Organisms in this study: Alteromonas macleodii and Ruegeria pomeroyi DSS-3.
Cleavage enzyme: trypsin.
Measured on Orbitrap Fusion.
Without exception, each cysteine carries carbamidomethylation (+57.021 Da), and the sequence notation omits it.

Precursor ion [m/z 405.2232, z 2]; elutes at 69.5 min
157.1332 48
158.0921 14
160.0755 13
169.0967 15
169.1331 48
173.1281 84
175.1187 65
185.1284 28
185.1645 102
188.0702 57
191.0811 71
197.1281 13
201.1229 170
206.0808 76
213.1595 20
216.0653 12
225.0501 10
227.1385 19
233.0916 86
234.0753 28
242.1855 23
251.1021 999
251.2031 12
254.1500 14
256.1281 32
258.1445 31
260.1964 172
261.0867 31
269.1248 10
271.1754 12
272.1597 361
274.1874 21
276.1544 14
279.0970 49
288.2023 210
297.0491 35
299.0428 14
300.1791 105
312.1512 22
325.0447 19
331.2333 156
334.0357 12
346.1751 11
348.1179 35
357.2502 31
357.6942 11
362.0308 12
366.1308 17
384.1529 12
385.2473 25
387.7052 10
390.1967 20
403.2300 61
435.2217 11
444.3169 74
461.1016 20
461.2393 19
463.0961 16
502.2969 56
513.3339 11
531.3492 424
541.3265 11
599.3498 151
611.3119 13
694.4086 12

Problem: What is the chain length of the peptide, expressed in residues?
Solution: It contains 7 residues.

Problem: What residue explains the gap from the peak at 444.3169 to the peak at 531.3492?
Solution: Gap of 87.0323 observed, consistent with residue mass 87.0320 for serine (S).

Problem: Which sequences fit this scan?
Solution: DYSLAIK
Estimated confidence: firm

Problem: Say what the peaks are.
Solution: 157.1332 -> internal LA-CO | 173.1281 -> internal SL-CO | 185.1284 -> internal LA | 201.1229 -> internal SL | 242.1855 -> y2-H2O | 251.1021 -> a2 | 254.1500 -> internal SLA-H2O | 260.1964 -> y2 | 261.0867 -> b2-H2O | 272.1597 -> internal SLA | 279.0970 -> b2 | 331.2333 -> y3 | 348.1179 -> b3-H2O | 366.1308 -> b3 | 435.2217 -> internal YSLA | 444.3169 -> y4 | 513.3339 -> y5-H2O | 531.3492 -> y5 | 694.4086 -> y6

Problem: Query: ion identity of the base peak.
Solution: The peak at m/z 251.1021 is the ion a2, which here means the first 2 residues (DY), charge 1+, minus CO.